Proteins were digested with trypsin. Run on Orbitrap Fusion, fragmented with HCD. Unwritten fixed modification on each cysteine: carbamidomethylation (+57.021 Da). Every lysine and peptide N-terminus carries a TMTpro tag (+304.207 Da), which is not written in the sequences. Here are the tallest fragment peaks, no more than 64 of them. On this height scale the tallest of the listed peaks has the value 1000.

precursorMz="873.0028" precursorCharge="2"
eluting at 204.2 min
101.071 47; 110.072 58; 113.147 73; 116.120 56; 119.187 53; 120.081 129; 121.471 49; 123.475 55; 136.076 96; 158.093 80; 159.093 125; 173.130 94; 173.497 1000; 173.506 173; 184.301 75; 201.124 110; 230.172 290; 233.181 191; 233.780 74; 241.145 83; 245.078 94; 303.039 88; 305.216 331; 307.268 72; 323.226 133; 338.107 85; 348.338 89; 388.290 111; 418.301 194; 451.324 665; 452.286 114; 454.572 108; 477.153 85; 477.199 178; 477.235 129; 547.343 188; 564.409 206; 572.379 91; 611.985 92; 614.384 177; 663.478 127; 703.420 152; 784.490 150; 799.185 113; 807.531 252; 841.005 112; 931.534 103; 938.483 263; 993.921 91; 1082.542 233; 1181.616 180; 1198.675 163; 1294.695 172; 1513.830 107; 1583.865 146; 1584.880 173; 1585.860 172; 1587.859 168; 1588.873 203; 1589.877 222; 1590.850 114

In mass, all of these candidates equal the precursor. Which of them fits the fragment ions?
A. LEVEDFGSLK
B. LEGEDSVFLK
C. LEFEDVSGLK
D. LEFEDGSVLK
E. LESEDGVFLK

LEFEDGSVLK, candidate D. The matched b and y ions number 7 for A, 7 for B, 9 for C, 11 for D and 7 for E.

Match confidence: 99%
Fragment ions: 120.081 (F immonium), 305.216 (intact tag), 418.301 (b_1), 451.324 (y_1), 547.343 (b_2), 564.409 (y_2), 663.478 (y_3), 807.531 (y_5), 938.483 (b_5), 1082.542 (b_7), 1181.616 (b_8), 1198.675 (y_8), 1294.695 (b_9)